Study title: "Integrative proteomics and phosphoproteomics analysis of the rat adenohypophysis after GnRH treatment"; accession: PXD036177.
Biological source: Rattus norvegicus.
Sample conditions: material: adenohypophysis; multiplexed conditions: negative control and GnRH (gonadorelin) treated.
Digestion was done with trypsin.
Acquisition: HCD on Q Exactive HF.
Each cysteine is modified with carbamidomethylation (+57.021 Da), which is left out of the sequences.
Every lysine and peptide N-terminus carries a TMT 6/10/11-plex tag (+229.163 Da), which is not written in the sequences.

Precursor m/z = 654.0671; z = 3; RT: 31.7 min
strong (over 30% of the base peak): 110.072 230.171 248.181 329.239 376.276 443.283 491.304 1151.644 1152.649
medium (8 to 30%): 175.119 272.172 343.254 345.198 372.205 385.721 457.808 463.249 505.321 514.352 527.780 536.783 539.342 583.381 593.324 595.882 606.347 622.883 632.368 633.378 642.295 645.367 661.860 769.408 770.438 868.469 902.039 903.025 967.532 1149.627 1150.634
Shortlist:
  KLVDLYHQEK (confidence 0.99)
Modifications: only the fixed ones | Formula: C82[13C]12H153N18[15N]3O23 | Theoretical neutral mass: 1959.1762 Da | Precursor mass error: +1.7 ppm | Cleavages seen: 6 of 9 | Taxon: Rattus norvegicus | Observed mass: 1959.179 Da | Stretches of unproven order: K1-D4
Explained peaks: 376.28: y1; 230.17: tag ion; 110.07: Imm-H; 457.81: b4(2+); 633.38: y3; 505.32: y2; 385.72: y4(2+); 514.35: b5(2+); 595.88: b6(2+); 770.44: y4